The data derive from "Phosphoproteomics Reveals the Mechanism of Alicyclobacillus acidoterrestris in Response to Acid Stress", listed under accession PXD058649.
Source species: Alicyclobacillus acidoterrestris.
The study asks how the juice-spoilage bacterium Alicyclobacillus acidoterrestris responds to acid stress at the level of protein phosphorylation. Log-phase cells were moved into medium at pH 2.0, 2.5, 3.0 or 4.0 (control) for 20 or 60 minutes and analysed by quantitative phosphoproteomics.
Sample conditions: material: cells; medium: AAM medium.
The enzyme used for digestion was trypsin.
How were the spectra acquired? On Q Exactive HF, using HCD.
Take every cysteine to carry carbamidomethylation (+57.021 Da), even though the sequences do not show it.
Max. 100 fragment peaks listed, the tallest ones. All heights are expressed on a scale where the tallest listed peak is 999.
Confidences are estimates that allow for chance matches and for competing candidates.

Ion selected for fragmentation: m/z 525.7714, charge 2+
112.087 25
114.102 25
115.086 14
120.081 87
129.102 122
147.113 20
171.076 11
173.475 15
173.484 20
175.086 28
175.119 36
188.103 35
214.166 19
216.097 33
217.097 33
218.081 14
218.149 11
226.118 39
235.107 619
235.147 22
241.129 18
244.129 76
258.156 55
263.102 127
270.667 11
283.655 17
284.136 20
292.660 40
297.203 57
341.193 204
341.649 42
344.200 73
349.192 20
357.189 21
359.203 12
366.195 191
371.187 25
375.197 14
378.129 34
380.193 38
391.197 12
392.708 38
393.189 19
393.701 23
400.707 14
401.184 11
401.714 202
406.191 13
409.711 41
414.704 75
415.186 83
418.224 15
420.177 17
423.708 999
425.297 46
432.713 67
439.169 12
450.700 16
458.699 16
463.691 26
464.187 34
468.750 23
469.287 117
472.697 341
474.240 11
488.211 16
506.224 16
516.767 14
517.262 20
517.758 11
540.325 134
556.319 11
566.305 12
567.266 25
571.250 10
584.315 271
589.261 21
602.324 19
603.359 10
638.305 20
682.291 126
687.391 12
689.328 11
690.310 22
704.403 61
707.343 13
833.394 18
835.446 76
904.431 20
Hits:
- NTMTSRAAAK | 90%
Modifications: none
Calculated mass: 1049.5288 Da
Precursor error: -0.5 ppm
Cleavages seen: 6 of 9
From protein: Large ribosomal subunit protein uL10 (rplJ, T0BYP9)
Residues: 66-75
Organism: Alicyclobacillus acidoterrestris
Order not fixed by the main ion series: S5-A8
What each peak is:
y1+ 147.11
y2+ 218.15
y6+ 603.36
y7+ 704.40
y8+ 835.45
y8++ 418.22
y9++ 468.75
b2+ 216.10
b8+ 833.39
b9+ 904.43
y1-H2O+ 129.10
y8-NH3++ 409.71
a2+ 188.10
precursor-H2O++ 516.77
precursor-NH3++ 517.26
R-NH3 immonium 112.09